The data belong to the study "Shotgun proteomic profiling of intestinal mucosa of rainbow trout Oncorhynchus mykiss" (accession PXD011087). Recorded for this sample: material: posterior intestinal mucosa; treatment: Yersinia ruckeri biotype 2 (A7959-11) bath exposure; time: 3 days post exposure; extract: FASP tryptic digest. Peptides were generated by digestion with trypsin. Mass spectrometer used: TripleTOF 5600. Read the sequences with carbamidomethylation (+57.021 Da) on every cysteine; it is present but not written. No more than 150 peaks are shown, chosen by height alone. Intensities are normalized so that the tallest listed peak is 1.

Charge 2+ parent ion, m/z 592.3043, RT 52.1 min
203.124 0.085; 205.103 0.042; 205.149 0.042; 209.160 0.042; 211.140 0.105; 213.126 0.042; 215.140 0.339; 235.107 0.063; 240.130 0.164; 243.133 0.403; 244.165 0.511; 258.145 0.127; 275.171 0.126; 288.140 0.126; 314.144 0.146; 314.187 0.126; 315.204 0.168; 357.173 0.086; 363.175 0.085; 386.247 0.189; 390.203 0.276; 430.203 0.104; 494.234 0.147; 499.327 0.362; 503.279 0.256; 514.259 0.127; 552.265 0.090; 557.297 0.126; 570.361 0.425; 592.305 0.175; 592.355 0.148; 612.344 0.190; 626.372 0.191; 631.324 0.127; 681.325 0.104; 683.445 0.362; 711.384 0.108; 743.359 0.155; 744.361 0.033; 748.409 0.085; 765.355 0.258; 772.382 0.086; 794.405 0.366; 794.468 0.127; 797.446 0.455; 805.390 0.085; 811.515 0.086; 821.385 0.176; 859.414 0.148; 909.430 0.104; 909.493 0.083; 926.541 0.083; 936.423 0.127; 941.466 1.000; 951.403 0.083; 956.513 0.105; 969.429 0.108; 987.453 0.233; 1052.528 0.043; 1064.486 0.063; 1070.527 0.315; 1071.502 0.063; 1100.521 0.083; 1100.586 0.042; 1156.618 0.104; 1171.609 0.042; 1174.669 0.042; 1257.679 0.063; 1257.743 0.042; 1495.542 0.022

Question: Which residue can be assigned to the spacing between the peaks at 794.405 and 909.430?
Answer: The observed gap, 115.025, agrees with the residue mass of aspartate (D), 115.027.

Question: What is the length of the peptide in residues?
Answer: Peptide length = 9 residues.

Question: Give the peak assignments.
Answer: 215.140 a2 | 243.133 b2 | 258.145 y2-17 | 275.171 y2 | 357.173 internal QLD | 390.203 b3 | 503.279 y4 | 592.305 precursor(2+) | 681.325 b5 | 794.405 b6 | 909.430 b7 | 941.466 y7 | 1070.527 y8

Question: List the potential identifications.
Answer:
  IEFYQLDQK	high, 99%